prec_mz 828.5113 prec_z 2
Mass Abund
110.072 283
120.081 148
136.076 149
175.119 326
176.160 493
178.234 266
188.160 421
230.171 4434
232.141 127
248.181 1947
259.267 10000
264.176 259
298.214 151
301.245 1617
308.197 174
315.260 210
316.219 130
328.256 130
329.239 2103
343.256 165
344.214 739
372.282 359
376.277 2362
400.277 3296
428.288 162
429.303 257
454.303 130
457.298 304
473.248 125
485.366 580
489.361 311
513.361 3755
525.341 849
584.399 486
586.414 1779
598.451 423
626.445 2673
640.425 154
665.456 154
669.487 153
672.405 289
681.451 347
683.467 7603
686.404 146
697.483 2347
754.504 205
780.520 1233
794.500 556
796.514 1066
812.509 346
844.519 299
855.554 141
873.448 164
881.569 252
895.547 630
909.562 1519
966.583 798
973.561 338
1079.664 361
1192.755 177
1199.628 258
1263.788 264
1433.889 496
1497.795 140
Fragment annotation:
376.277: y1
489.361: y2
586.414: y3
683.467: y4
812.509: y5
329.239: b1
400.277: b2
513.361: b3
626.445: b4
697.483: b5
844.519: b6
973.561: b7
665.456: y4-H2O
794.500: y5-H2O
895.547: y6-CH4SO
966.583: y7-CH4SO
1079.664: y8-CH4SO
1192.755: y9-CH4SO
1263.788: y10-CH4SO
780.520: b6-CH4SO
909.562: b7-CH4SO
301.245: a1
372.282: a2
485.366: a3
598.451: a4
669.487: a5
796.514: parent-CH4SO^2+
298.214: int ALL
308.197: int PPI
230.171: intact tag
Best match: [+229.1629]-VALLAM[+15.9949]EPPIK[+229.1629]
Estimated probability: 99%
Precursor error: -1.0 ppm; Bonds covered: 10 of 10; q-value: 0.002; Organism: Bacillus subtilis; Observed mass: 1655.008 Da; Cleavage: one end was not made by the enzyme

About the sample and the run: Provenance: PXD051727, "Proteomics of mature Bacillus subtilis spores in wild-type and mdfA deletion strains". The biological source of the sample is Bacillus subtilis PY79. Conditions of this sample: strain: PY79; material: mature spores; extract: high pH reversed-phase peptide fraction; fraction: 6. The sample was digested using trypsin. The mass spectrometer used for acquisition was Orbitrap Fusion.